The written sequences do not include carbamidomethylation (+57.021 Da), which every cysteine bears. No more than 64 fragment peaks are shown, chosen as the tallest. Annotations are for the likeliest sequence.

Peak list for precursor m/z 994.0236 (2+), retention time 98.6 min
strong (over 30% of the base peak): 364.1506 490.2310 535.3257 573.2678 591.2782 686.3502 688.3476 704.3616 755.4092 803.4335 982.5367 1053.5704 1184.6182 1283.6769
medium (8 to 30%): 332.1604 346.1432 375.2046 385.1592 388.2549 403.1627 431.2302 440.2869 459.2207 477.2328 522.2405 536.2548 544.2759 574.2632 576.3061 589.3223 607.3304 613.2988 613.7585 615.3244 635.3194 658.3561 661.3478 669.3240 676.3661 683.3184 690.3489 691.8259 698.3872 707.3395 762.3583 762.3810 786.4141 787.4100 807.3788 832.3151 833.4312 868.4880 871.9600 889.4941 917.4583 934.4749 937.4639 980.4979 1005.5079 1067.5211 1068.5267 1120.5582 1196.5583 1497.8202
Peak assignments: y3 +QLK = 388.2549, y4 +F = 535.3257, y5 +Y = 698.3872, y6 +G = 755.4092, y7 +L = 868.4880, y8 +N = 982.5367, y9 +A = 1053.5704, y10 +M = 1184.6182, y11 +V = 1283.6769, y13 +TI = 1497.8202, b3 +NLF = 375.2046, b4 +D = 490.2310, b5 +T = 591.2782, b6 +I = 704.3616, b7 +V = 803.4335, b8 +M = 934.4749, b9 +A = 1005.5079, y15-NH3 2+ = 871.9600, b5-H2O = 573.2678, b6-H2O = 686.3502, b7-NH3 = 786.4141, b8-NH3 = 917.4583, a6 = 676.3661, FDT internal = 364.1506, LFDT internal = 477.2328
Interpretation: NLFDTIVMANLGYFQLK (prob. 99%)
Modified residues: none
Theoretical neutral mass: 1986.0285 Da
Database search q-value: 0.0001
Precursor neutral mass: 1986.033 Da

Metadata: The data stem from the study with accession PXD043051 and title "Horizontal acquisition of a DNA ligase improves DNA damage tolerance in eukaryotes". Sample origin: Adineta vaga. Cleaved with trypsin. Recorded on timsTOF Pro.